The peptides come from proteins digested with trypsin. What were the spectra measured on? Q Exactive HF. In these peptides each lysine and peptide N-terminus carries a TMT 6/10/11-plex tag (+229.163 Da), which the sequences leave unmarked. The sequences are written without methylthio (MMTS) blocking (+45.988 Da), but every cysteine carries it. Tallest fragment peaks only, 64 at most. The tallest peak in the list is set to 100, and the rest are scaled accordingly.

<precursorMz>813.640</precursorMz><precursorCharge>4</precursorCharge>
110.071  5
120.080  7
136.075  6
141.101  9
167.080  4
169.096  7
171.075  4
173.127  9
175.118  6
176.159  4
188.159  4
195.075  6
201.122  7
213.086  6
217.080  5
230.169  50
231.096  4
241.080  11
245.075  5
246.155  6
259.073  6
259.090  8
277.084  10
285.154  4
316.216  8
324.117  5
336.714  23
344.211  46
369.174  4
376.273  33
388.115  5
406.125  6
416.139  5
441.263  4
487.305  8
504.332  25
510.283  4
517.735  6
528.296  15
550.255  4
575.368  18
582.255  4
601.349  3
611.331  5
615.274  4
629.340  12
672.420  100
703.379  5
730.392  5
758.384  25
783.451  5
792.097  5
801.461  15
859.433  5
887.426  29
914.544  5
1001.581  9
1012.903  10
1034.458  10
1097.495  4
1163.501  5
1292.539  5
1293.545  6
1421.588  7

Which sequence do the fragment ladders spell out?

Since the precursor at m/z 813.640 has charge 4+, its neutral mass is 3250.531 Da.

The y series is read from the C-terminus and starts from water plus a proton (19.018):
y1 376.273: +357.255 = K(+229.16)
y2 504.332: +128.059 = Q
y3 575.368: +71.036 = A
y4 672.420: +97.052 = P
y5 801.461: +129.041 = E
y6 914.544: +113.083 = L/I
y7 1001.581: +87.037 = S
Spacing between the final y ion and MH+: 2249.96 = a gap (residues unknown)

Stepping through the b ions from the N-terminus, beginning from a proton (1.007):
b1 344.211: +343.204 = N with the terminal +229.16
b2 441.263: +97.052 = P
b3 528.296: +87.033 = S
b4 629.340: +101.044 = T
b5 758.384: +129.044 = E
b6 887.426: +129.042 = E
b7 1034.458: +147.032 = M(+15.99)
b8 1163.501: +129.043 = E
b9 1292.539: +129.038 = E
b10 1421.588: +129.049 = E

Between the cleavages of b 1421.588 and y 1001.581, by the precursor mass: 829.38 = a gap (residues unknown)

Result: NPSTEEM[+15.9949]EEE(829.38 Da)SLEPAQK, incomplete where a mass is shown. I and L are not distinguished.

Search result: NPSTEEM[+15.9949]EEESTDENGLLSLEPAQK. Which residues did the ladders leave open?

STDENGLL weighs 829.382, for the gap of 829.38.
Calculated mass 3250.544 Da; observed 3250.531 Da.

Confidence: 99%
Interpreted peaks:
141.101  int. PA-CO
169.096  int. PA
173.127  int. LS-CO
201.122  int. LS
213.086  int. TE-H2O
217.080  int. ES
230.169  cleaved tag
231.096  int. TE
241.080  int. EE-H2O
245.075  int. DE
259.073  int. EM[+15.9949]-H2O
259.090  int. EE
277.084  int. EM[+15.9949]
285.154  int. NGL
316.216  a(1)
336.714  y(4)^2+
344.211  b(1)
376.273  y(1)
388.115  int. EEM[+15.9949]-H2O
406.125  int. EEM[+15.9949]
416.139  int. DENG
441.263  b(2)
487.305  y(2)-NH3
504.332  y(2)
510.283  b(3)-H2O
528.296  b(3)
575.368  y(3)
601.349  a(4)
611.331  b(4)-H2O
629.340  b(4)
672.420  y(4)
730.392  a(5)
758.384  b(5)
783.451  y(5)-H2O
801.461  y(5)
859.433  a(6)
887.426  b(6)
914.544  y(6)
1001.581  y(7)
1034.458  b(7)
1163.501  b(8)
1292.539  b(9)
1293.545  b(9) 13C
1421.588  b(10)